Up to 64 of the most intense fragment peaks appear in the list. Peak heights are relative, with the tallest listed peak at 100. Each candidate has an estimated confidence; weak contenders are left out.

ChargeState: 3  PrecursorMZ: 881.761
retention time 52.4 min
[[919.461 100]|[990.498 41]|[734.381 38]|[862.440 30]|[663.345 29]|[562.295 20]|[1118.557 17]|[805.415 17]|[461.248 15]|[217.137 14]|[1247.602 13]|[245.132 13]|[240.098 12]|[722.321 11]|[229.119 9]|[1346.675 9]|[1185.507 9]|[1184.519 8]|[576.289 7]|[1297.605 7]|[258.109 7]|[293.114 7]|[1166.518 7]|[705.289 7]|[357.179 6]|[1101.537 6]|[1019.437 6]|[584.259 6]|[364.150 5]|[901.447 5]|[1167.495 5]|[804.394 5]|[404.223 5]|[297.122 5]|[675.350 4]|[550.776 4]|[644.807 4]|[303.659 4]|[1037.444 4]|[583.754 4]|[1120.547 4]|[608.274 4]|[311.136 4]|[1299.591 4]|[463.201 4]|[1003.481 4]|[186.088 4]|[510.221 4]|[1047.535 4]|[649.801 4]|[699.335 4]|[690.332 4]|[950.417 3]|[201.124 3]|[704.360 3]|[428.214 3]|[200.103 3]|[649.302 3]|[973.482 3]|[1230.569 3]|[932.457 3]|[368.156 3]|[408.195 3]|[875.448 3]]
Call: LMYEANPMSFIVEQAGGAATTGTQR
P(correct): 0.99
Elemental formula: C113H179N31O38S2 | Intensity explained: 85% | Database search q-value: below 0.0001 | Order not shown by the fragments: L1-M2, E4-A5, P7-M8, T23-R25
Assignments:
- y3, 404.223
- y4, 461.248
- y5, 562.295
- y6, 663.345
- y7, 734.381
- y8, 805.415
- y9, 862.440
- y10, 919.461
- y11, 990.498
- y12, 1118.557
- y13, 1247.602
- y14, 1346.675
- b2, 245.132
- b3, 408.195
- b5, 608.274
- b6, 722.321
- b8, 950.417
- b9, 1037.444
- b10, 1184.519
- b11, 1297.605
- y10-H2O, 901.447
- y11-NH3, 973.482
- y12-NH3, 1101.537
- y12-H2O^2, 550.776
- y13-NH3, 1230.569
- b6-NH3, 705.289
- b9-H2O, 1019.437
- b10-H2O, 1166.518
- b10-NH3, 1167.495
- a2, 217.137
- internal-AN, 186.088
- internal-QA, 200.103
- internal-VE-CO, 201.124
- internal-VE, 229.119
- internal-EQ-H2O, 240.098
- internal-EQ, 258.109
- internal-YE, 293.114
- internal-VEQ, 357.179
- internal-YEA, 364.150
- internal-VEQA, 428.214
- internal-PMSF, 463.201
- internal-PMSFI, 576.289

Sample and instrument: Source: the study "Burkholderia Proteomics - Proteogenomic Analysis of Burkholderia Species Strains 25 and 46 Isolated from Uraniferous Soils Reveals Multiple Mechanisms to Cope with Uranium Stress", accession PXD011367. Source organism: Burkholderia sp. H5.7(2011). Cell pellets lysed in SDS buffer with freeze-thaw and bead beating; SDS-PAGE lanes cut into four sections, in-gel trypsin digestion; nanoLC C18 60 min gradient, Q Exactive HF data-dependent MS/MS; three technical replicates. Conditions of this sample: strain: SRS-46; genome: SAMN08567954; material: cells; treatment: uranyl nitrate; dose: 1000 µM uranium; time: 1 day; medium: 4 M medium with 0.04% yeast extract. Digestion of the proteins employed trypsin.